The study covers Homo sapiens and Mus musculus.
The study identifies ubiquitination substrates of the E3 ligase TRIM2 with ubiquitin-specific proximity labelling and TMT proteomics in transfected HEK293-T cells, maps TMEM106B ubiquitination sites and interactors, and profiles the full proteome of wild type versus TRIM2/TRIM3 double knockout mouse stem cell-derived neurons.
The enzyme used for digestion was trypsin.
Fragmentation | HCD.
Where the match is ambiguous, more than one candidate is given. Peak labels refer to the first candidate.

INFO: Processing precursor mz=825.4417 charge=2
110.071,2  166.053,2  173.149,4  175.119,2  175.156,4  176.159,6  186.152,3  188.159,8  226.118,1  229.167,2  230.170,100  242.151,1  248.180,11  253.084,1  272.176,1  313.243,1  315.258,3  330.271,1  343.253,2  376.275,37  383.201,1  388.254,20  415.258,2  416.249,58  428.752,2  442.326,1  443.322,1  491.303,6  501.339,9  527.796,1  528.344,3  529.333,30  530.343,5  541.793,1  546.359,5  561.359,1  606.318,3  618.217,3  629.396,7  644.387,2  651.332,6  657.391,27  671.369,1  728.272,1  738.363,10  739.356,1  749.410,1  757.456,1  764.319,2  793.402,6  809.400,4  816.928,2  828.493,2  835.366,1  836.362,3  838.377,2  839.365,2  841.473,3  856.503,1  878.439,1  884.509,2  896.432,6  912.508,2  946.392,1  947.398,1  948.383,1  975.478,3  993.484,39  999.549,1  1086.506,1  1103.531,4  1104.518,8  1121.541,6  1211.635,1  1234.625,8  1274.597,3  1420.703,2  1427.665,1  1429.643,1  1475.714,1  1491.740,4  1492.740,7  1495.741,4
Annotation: 376.28 (y(1)), 491.30 (y(2)), 651.33 (y(3)), 738.36 (y(4)), 809.40 (y(5)), 896.43 (y(6)), 993.48 (y(7)), 1121.54 (y(8)), 1234.63 (y(9)), 416.25 (b(1)), 529.33 (b(2)), 657.39 (b(3)), 841.47 (b(5)), 912.51 (b(6)), 999.55 (b(7)), 1274.60 (b(9)), 975.48 (y(7)-H2O), 1103.53 (y(8)-H2O), 1104.52 (y(8)-NH3), 388.25 (a(1)), 501.34 (a(2)), 629.40 (a(3)), 816.93 (precursor-NH3^2), 226.12 (QP internal), 242.15 (IQ internal), 618.22 (PSASC(cam)D internal), 230.17 (intact tag)
First choice: (tmt)-WIQPSASC(cam)DK(tmt) [firm, 99%]
Modified residues: a TMT 6/10/11-plex tag on the N-terminus, carbamidomethylation on C8 and a TMT 6/10/11-plex tag on K10
Elemental formula: C67[13C]8H118N16[15N]2O21S
Monoisotopic mass: 1648.8649 Da
Error: +2.4 ppm
Residues whose order the peaks leave open: none